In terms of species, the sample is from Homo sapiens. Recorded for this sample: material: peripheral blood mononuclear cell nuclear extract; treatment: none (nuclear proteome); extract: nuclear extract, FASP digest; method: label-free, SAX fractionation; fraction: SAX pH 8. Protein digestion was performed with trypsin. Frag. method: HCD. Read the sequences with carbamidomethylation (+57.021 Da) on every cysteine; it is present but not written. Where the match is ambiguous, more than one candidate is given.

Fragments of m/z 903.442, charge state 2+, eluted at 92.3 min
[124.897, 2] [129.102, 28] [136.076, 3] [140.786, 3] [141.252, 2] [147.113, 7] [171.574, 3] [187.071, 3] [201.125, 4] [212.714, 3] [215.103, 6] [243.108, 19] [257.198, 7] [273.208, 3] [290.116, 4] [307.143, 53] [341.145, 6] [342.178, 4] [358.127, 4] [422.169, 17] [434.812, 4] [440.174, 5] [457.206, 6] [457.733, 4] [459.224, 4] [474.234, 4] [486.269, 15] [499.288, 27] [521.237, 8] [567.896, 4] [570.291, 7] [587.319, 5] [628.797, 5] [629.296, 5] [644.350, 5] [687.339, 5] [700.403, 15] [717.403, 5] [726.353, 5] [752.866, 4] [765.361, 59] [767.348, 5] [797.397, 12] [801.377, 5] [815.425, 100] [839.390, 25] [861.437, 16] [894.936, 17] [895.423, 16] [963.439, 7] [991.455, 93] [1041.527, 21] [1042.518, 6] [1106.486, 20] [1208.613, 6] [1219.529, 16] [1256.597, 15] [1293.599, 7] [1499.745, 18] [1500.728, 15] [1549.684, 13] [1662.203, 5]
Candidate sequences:
  KKNDTLDPEPFVDCK [0.99]
Modified residues: only the fixed ones
Chemical formula: C78H124N20O27S
Calculated monoisotopic mass: 1804.8666 Da
Share of listed intensity explained: 66%
Bond coverage: 11 of 14
Protein: CREB-binding protein (CREBBP, Q92793)
Residues: 1270-1284
Species: Homo sapiens
Observed mass: 1804.869 Da
Matched peaks: y1-H2O (129.102) | y1 (147.113) | internal VD (215.103) | b2 (257.198) | y2-NH3 (290.116) | y2 (307.143) | y3 (422.169) | internal PFVD (459.224) | b4 (486.269) | y4 (521.237) | b5-NH3 (570.291) | b5 (587.319) | b6 (700.403) | y6 (765.361) | b7 (815.425) | y14++ (839.390) | parent-NH3++ (894.936) | y8 (991.455) | b9 (1041.527) | y9 (1106.486) | b13 (1499.745) | y13 (1549.684)